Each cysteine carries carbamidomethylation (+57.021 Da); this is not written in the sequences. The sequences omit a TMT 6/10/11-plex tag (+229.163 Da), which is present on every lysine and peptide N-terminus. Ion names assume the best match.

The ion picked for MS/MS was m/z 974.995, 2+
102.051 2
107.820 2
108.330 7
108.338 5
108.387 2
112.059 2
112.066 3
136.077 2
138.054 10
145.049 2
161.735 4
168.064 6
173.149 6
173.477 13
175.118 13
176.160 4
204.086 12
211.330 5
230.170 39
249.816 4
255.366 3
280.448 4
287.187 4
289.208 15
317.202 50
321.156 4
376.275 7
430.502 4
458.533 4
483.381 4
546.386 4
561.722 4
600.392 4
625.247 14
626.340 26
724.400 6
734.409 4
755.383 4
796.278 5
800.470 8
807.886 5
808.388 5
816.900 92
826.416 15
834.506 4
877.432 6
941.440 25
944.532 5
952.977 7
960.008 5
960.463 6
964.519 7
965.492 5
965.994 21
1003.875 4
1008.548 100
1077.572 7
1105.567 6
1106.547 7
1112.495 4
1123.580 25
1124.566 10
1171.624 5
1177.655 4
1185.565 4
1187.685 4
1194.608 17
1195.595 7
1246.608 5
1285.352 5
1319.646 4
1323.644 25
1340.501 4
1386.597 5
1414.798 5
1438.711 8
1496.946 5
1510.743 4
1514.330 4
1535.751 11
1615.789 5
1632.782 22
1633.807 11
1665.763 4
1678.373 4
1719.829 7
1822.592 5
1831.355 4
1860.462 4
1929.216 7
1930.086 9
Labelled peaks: 175.12 y1, 724.40 y6, 1008.55 y9, 1123.58 y10, 1194.61 y11, 1323.64 y12, 1535.75 y14, 1632.78 y15, 816.90 y15^2, 317.20 b1, 626.34 b4, 755.38 b5, 826.42 b6, 941.44 b7, 1112.50 b9, 1510.74 b13, 321.16 y2-NH3, 1105.57 y10-H2O, 1106.55 y10-NH3, 1615.79 y15-NH3, 807.89 y15-H2O^2, 808.39 b6-H2O, 289.21 a1, 965.99 precursor-H2O^2, 625.25 int. PPDEAN(deam), 136.08 Imm-Y, 230.17 intact tag
Peptide: SPPDEAN(deam)GNLTLATYR, probability 0.99
Modifications: deamidation on N7
Formula: C81[13C]4H134N21[15N]O30
Theoretical neutral mass: 1947.9741 Da
Intensity explained: 63%
Cleavages seen: 10 of 15
Protein match: Bardet-biedl syndrome 7 protein (CHLRE_01g043750v5, A0A2K3E7K9)
Protein's organism: Chlamydomonas reinhardtii
Precursor neutral mass: 1947.975 Da
Order taken from the database: P3-D4, G8-N9, T11-A13, T14-Y15

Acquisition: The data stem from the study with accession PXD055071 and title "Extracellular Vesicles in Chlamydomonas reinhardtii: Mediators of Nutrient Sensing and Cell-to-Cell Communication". organism=Chlamydomonas reinhardtii. Sample details: material: extracellular vesicles from culture medium. Enzymatic digestion was performed using trypsin. Instrument used: Orbitrap Fusion. Fragmentation used: HCD.